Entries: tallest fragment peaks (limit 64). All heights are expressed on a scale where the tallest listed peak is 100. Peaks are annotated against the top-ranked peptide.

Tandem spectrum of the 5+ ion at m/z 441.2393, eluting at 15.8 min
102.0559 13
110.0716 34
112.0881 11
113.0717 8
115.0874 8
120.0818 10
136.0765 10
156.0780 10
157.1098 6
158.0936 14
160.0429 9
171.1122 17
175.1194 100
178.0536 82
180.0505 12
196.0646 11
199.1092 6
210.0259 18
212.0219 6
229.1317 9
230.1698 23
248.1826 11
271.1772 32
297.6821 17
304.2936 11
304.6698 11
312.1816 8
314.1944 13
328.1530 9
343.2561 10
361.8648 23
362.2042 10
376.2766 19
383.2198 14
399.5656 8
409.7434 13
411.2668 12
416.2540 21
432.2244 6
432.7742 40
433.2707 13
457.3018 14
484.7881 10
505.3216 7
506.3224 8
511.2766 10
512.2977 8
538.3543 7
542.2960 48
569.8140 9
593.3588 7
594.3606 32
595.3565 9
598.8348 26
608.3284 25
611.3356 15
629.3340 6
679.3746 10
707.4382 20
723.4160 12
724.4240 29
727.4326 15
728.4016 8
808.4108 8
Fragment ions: 175.1194 (y1 +R); 312.1816 (y2 +H); 383.2198 (y3 +A); 511.2766 (y4 +Q); 608.3284 (y5 +P); 304.6698 (y5(2+)); 679.3746 (y6 +A); 808.4108 (y7 +E); 416.2540 (b3(2+) +[+229.1629]-K[+229.1629]ED); 484.7881 (b4(2+) +H); 542.2960 (b5(2+) +D); 361.8648 (b5(3+)); 598.8348 (b6(2+) +L); 399.5656 (b6(3+)); 157.1098 (y1-18); 158.0936 (y1-17); 328.1530 (internal PTE); 102.0559 (Imm-E); 110.0716 (Imm-H); 112.0881 (Imm-R-17); 230.1698 (tag ion)
Hits:
* [+229.1629]-K[+229.1629]EDHDLPTEAPQAHR (confidence 0.99)
Mods: a TMT 6/10/11-plex tag on the N-terminus and a TMT 6/10/11-plex tag on K1
Formula: C89[13C]8H154N26[15N]2O30
Monoisotopic mass: 2201.1595 Da
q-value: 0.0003
Order not shown by the fragments: K1-D3, P7-T8

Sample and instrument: This one is from Rattus norvegicus. Sample details: material: adenohypophysis; multiplexed conditions: negative control and GnRH (gonadorelin) treated. The peptides result from digestion with trypsin. MS2 spectra: HCD, acquired on Q Exactive HF.